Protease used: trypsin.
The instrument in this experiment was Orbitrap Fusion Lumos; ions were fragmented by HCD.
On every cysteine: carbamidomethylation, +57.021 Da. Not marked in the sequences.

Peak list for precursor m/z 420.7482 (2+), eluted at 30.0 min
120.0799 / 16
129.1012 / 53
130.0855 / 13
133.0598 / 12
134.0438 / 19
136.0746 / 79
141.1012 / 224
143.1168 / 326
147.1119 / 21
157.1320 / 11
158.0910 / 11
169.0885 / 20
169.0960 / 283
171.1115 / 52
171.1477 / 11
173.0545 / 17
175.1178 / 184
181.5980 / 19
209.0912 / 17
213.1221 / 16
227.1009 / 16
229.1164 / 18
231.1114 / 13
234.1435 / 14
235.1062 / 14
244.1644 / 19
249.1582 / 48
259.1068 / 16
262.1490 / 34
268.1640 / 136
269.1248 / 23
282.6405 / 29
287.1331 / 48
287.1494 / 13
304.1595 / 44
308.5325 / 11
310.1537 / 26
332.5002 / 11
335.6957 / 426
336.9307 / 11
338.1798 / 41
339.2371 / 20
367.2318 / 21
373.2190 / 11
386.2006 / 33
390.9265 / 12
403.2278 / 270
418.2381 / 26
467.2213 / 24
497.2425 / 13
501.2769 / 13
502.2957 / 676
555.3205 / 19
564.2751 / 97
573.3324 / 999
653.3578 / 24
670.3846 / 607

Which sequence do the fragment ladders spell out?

A precursor at m/z 420.7482 with charge 2+ means a neutral mass of 839.482 Da.

y-ion ladder, read starting at the C-terminus, from H2O plus a proton (19.018):
y1 175.1178: +156.1000 = R
y2 304.1595: +129.0417 = E
y3 403.2278: +99.0683 = V
y4 502.2957: +99.0679 = V
y5 573.3324: +71.0367 = A
y6 670.3846: +97.0522 = P
Subtracting the last y ion from MH+: 170.10 = possibly A + V, or G + L/I (order not shown)

b ladder, starting at 1.007 for a proton, read from the N-terminus:
b2 171.1115: +170.1042 = possibly A + V, or G + L/I (order not shown)
b3 268.1640: +97.0525 = P

The steps fix [170.1042]PAVVER, where a mass stands for residues that they leave open.

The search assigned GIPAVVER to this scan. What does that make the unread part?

170.1042 Da is GI, whose residues add up to 170.106.
The peptide's calculated mass is 839.487 Da.

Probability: 0.99
Marked peaks:
y1: 175.12
y2: 304.16
y3: 403.23
y4: 502.30
y5: 573.33
y6: 670.38
y6(2+): 335.70
b2: 171.11
b3: 268.16
y1-NH3: 158.09
y2-NH3: 287.13
y3-NH3: 386.20
y5-H2O: 555.32
y6-NH3: 653.36
a2: 143.12
internal PA-CO: 141.10
internal PA: 169.10
internal VE: 229.12
internal PAVV: 367.23